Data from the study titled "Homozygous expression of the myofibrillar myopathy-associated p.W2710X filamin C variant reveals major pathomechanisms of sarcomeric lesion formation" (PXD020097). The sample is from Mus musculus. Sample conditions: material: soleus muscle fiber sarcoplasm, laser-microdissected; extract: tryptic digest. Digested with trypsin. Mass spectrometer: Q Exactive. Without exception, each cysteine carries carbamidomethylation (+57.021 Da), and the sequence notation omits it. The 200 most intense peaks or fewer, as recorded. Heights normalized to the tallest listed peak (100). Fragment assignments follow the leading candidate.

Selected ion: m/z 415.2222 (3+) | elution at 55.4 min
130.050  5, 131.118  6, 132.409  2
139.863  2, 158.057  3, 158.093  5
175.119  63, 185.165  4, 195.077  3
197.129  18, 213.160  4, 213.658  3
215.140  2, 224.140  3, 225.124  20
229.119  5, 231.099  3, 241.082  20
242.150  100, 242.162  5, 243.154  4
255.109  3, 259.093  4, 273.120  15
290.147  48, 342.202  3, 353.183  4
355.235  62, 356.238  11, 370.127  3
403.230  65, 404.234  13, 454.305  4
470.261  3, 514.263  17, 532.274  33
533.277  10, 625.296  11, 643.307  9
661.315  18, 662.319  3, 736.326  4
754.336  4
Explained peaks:
ion	m/z
y1 +R	175.119
y2 +D	290.147
y3 +L	403.230
y4 +E	532.274
y5 +E	661.315
b2 +IQ	242.150
b3 +L	355.235
b4 +V	454.305
y1-NH3	158.093
y2-NH3	273.120
y4-H2O	514.263
y5-H2O	643.307
b2-H2O	224.140
b2-NH3	225.124
int LV-CO	185.165
int LV	213.160
int VE	229.119
int EE-CO	231.099
int EE-H2O	241.082
int EE	259.093
int LVE	342.202
int QLVE	470.261
b2 iso1	243.154
b3 iso1	356.238
y3 iso1	404.234
y4 iso1	533.277
y5 iso1	662.319
Proposed peptide: IQLVEEELDR, probability 99%
Mods: none
Chemical formula: C53H90N14O20
Calculated monoisotopic mass: 1242.6456 Da
Error: -0.7 ppm
Intensity explained: 88%
Backbone bonds with an ion: 8 of 9
Precursor neutral mass: 1242.645 Da
Order not shown by the fragments: I1-Q2